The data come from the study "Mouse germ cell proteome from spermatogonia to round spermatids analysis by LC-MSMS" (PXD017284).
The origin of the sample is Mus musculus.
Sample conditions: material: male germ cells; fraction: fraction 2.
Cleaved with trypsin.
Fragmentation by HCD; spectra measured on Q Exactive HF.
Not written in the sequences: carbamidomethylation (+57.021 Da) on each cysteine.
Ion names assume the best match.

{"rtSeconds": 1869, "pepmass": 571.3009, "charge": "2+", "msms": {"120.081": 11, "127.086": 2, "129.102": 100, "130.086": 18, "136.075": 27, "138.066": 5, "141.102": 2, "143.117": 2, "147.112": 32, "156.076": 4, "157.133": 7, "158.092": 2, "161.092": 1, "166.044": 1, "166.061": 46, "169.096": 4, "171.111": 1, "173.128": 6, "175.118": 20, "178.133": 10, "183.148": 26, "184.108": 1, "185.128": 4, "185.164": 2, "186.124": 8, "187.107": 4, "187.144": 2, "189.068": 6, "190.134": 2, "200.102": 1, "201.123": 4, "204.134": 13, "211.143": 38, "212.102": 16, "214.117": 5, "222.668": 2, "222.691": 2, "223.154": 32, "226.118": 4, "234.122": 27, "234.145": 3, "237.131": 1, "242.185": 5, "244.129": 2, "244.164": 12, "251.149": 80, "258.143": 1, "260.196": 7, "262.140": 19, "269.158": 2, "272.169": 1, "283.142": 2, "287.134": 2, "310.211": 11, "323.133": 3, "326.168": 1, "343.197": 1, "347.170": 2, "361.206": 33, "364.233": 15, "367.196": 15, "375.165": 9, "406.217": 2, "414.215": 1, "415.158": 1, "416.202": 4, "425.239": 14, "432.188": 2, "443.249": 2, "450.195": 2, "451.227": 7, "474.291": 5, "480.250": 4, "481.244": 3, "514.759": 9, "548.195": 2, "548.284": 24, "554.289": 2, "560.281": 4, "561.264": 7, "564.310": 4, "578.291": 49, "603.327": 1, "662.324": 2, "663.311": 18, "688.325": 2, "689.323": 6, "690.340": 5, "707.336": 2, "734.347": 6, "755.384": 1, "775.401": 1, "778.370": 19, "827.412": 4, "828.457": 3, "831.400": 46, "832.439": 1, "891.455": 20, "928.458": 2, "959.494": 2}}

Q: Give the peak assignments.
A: y1-H2O = 129.102 | y1-NH3 = 130.086 | imm(Y) = 136.075 | y1 = 147.112 | y2-H2O = 186.124 | y2-NH3 = 187.107 | y2 = 204.134 | a2 = 223.154 | b2 = 251.149 | b3 = 364.233 | y3 = 367.196 | internal-PNY = 375.165 | internal-PNYG = 432.188 | internal-HIAE = 451.227 | y9++ = 514.759 | y5-NH3 = 561.264 | b5 = 564.310 | y5 = 578.291 | y6-H2O = 689.323 | y6 = 707.336 | b7 = 775.401 | y7 = 778.370 | y8 = 891.455

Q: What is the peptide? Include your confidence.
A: {"IHIAEPNYGK": "secure, 99%"}

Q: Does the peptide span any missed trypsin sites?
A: No, none.

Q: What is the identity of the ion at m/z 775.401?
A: m/z 775.401: b7, the first 7 residues (IHIAEPN), charge 1+.